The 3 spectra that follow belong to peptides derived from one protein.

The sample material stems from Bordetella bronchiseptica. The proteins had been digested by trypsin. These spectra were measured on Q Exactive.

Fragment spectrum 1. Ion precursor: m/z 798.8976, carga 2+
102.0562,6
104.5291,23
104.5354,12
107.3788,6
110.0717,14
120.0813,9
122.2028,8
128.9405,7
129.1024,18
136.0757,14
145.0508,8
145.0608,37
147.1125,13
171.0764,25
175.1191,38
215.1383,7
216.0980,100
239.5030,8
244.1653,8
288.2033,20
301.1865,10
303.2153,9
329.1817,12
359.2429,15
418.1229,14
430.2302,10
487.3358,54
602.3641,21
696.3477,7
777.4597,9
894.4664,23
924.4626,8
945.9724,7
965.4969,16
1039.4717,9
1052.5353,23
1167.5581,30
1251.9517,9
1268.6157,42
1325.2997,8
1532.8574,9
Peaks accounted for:
- 147.1125: y_1+ +K
- 303.2153: y_2+ +R
- 487.3358: y_4+ +AI
- 602.3641: y_5+ +N[+0.9840]
- 894.4664: y_7+ +YE
- 965.4969: y_8+ +A
- 1052.5353: y_9+ +S
- 1167.5581: y_10+ +D
- 1268.6157: y_11+ +T
- 145.0608: b_2+ +SG
- 216.0980: b_3+ +A
- 329.1817: b_4+ +L
- 430.2302: b_5+ +T
- 129.1024: y_1-H2O+
- 301.1865: a_4+
- 215.1383: LT internal
- 102.0562: imm(E)
- 136.0757: imm(Y)
Ranked matches:
- SGALTDSAYEN[+0.9840]AIRK: 0.99

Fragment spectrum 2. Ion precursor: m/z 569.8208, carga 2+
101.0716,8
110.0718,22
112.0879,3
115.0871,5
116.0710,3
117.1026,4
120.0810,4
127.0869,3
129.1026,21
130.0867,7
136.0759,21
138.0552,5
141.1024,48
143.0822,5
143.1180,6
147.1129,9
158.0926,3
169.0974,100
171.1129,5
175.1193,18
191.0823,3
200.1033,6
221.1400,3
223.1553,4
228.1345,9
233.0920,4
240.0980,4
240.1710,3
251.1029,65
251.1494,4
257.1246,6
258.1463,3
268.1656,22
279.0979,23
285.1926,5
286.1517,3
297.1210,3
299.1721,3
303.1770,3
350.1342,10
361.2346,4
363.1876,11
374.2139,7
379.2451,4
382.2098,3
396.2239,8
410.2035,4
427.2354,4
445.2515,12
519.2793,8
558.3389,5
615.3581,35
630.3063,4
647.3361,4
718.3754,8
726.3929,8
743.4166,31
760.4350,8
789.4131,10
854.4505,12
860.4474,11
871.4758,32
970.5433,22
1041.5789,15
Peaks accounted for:
- 175.1193: y_1+ +R
- 303.1770: y_2+ +Q
- 374.2139: y_3+ +A
- 445.2515: y_4+ +A
- 558.3389: y_5+ +L
- 615.3581: y_6+ +G
- 743.4166: y_7+ +Q
- 871.4758: y_8+ +Q
- 970.5433: y_9+ +V
- 1041.5789: y_10+ +A
- 169.0974: b_2+ +PA
- 268.1656: b_3+ +V
- 396.2239: b_4+ +Q
- 158.0926: y_1-NH3+
- 286.1517: y_2-NH3+
- 726.3929: y_7-NH3+
- 854.4505: y_8-NH3+
- 141.1024: a_2+
- 240.1710: a_3+
- 115.0871: AA-CO internal
- 143.0822: AA internal
- 143.1180: AV-CO internal
- 171.1129: AV internal
- 200.1033: AQ internal
- 228.1345: VQ internal
- 257.1246: QQ internal
- 299.1721: AVQ internal
- 101.0716: imm(Q)
- 112.0879: imm(R-NH3)
Ranked matches:
- PAVQQGLAAQR: 0.99

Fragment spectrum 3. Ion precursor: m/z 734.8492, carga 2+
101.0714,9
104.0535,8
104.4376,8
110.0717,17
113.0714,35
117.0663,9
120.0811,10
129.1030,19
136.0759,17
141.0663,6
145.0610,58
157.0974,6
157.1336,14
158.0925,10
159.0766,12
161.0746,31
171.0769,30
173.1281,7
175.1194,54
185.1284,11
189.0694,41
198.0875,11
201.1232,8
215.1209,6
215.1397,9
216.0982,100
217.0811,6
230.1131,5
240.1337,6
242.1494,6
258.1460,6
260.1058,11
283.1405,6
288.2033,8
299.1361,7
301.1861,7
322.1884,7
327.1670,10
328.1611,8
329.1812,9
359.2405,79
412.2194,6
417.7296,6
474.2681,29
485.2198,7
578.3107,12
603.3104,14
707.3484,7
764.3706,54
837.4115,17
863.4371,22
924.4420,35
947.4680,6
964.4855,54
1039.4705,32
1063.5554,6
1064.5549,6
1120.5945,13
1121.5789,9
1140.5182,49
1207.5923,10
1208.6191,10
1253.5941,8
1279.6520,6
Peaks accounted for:
- 175.1194: y_1+ +R
- 288.2033: y_2+ +I
- 359.2405: y_3+ +A
- 474.2681: y_4+ +N[+0.9840]
- 603.3104: y_5+ +E
- 837.4115: y_7+ +AY
- 924.4420: y_8+ +S
- 1039.4705: y_9+ +D
- 1140.5182: y_10+ +T
- 1253.5941: y_11+ +L
- 145.0610: b_2+ +SG
- 216.0982: b_3+ +A
- 329.1812: b_4+ +L
- 158.0925: y_1-NH3+
- 198.0875: b_3-H2O+
- 412.2194: b_5-H2O+
- 117.0663: a_2+
- 301.1861: a_4+
- 141.0663: SA-H2O internal
- 157.1336: AL-CO internal
- 159.0766: SA internal
- 185.1284: AL internal
- 215.1397: LT internal
- 217.0811: TD internal
- 242.1494: GAL internal
- 136.0759: imm(Y)
Ranked matches:
- SGALTDSAYEN[+0.9840]AIR: 0.99

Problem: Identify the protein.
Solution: 5-methyltetrahydropteroyltriglutamate--homocysteine methyltransferase (metE, Q7WKM7).

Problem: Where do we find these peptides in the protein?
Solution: PAVQQGLAAQR (377-387), SGALTDSAYENAIR (460-473), SGALTDSAYENAIRK (460-474).

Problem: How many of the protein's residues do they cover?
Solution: Covered: 26 of 764 residues = 3%.